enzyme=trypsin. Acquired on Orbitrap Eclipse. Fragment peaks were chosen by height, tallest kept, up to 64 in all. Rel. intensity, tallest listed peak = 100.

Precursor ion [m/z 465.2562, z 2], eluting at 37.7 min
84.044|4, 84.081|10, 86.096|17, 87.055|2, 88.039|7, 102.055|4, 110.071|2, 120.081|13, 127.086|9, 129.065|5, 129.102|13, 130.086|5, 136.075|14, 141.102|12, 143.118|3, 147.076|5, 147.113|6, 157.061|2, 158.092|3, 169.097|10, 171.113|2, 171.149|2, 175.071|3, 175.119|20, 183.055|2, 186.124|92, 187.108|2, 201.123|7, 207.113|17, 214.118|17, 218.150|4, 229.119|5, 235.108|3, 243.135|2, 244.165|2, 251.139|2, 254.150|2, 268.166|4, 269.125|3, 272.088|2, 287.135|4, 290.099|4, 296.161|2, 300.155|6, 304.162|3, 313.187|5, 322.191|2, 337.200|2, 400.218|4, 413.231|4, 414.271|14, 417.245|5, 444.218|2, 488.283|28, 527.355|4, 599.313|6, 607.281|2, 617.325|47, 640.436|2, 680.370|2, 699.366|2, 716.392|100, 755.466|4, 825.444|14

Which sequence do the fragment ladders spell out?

Neutral mass 928.498 Da (precursor m/z 465.2562, 2+).

y-ion series, C-terminus onward, starting at 19.018 (water plus a proton):
y1 175.119: +156.101 = R
y2 304.162: +129.043 = E
y3 417.245: +113.083 = L/I
y4 488.283: +71.038 = A
y5 617.325: +129.042 = E
y6 716.392: +99.067 = V
From the last y ion to the whole peptide (MH+): 213.11 = maybe G + R, or N + V; order not shown

In the b series, reading runs from the N-terminus and begins at a proton (1.007):
b2 214.118: +213.111 = maybe G + R, or N + V; order not shown
b3 313.187: +99.069 = V

From these steps alone: [gap 213.111]VEALER. L is written for L/I.

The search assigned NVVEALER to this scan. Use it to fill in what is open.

- NV: calculated 213.111, observed 213.111
Peptide mass: 928.498 Da (calculated).

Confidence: 0.99
Assigned peaks: imm E-H2O 84.044; imm L/I 86.096; a1 87.055; imm E 102.055; y1-NH3 158.092; y1 175.119; a2 186.124; internal-VE-CO 201.123; b2 214.118; internal-VE 229.119; internal-LE 243.135; y2-NH3 287.135; b3-NH3 296.161; internal-VEA 300.155; y2 304.162; b3 313.187; y3-NH3 400.218; y3 417.245; y4 488.283; y5-H2O 599.313; y5 617.325; y6-NH3 699.366; y6 716.392